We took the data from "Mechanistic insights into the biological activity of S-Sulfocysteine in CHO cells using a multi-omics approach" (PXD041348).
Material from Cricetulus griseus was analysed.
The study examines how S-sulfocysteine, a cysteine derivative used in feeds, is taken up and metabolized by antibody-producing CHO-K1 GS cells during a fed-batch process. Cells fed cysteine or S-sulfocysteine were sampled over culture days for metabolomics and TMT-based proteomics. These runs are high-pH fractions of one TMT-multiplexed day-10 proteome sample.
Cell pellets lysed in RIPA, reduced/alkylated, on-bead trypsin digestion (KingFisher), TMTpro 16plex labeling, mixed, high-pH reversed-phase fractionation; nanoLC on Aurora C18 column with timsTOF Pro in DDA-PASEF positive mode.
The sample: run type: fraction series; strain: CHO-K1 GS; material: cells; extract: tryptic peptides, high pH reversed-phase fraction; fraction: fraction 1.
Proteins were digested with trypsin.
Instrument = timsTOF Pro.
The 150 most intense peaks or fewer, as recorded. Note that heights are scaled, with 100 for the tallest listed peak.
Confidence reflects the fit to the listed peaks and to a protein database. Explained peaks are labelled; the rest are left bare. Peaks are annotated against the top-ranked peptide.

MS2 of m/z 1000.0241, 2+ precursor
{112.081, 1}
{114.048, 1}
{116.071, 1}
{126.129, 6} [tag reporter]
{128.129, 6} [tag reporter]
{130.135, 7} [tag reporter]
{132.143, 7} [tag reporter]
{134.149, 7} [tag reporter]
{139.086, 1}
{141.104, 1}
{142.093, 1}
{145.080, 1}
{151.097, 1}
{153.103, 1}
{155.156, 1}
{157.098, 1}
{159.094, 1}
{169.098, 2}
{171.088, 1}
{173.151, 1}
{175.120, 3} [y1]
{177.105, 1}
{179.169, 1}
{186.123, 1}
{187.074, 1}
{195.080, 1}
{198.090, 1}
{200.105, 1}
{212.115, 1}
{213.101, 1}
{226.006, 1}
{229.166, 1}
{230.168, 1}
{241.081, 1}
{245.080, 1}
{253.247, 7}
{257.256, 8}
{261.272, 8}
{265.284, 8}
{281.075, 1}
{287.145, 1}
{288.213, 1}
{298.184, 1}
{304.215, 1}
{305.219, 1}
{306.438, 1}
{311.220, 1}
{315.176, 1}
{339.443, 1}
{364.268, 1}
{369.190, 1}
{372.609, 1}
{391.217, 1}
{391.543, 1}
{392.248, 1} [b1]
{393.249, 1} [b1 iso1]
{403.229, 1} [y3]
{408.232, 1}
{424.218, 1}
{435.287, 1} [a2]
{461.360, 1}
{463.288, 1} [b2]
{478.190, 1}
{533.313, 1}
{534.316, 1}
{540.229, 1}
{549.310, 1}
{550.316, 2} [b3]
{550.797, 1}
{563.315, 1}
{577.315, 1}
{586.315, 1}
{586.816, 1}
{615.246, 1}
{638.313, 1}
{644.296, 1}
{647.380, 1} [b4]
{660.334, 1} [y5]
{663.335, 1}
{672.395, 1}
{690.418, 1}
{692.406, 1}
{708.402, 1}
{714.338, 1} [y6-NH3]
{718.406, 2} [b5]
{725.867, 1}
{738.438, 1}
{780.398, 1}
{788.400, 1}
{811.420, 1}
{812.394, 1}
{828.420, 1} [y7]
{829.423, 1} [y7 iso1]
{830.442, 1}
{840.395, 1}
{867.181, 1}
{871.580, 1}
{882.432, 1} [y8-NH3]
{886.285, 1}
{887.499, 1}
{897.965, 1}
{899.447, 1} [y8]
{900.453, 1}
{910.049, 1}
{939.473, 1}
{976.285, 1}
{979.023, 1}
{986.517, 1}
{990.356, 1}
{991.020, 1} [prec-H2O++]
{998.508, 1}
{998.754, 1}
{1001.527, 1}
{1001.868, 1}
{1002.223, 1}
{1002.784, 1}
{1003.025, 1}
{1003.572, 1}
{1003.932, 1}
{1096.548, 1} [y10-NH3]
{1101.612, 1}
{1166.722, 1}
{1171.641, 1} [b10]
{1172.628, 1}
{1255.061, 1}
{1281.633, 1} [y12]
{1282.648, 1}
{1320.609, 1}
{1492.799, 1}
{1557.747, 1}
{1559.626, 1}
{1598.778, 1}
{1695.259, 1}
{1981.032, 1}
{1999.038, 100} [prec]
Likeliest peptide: [+304.2071]-SASPAPADVAPAQEDLR (confidence 0.60) or none of these (confidence 0.40)